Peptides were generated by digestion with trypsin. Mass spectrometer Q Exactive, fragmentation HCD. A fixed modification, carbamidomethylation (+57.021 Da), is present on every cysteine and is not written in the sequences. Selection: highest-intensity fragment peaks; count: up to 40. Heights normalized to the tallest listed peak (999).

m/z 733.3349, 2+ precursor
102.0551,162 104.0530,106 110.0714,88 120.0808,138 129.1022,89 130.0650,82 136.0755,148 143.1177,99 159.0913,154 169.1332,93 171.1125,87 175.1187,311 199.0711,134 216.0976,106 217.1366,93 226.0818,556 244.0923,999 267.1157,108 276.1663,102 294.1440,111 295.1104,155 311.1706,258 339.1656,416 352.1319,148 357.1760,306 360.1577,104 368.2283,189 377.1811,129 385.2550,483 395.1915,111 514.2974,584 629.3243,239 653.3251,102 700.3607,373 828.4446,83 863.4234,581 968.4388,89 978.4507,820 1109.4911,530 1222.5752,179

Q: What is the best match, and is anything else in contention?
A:
1. ENLMDYADEPLR [firm]

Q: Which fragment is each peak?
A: [(175.1187, "y1"), (385.2550, "y3"), (514.2974, "y4"), (629.3243, "y5"), (700.3607, "y6"), (863.4234, "y7"), (978.4507, "y8"), (1109.4911, "y9"), (1222.5752, "y10"), (244.0923, "b2"), (357.1760, "b3"), (368.2283, "y3-NH3"), (226.0818, "b2-H2O"), (339.1656, "b3-H2O"), (102.0551, "a1"), (216.0976, "a2"), (360.1577, "int LMD"), (104.0530, "M immonium"), (136.0755, "Y immonium")]

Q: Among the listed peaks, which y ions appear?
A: y1, y3, y4, y5, y6, y7, y8, y9 and y10.

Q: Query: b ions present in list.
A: b2 and b3.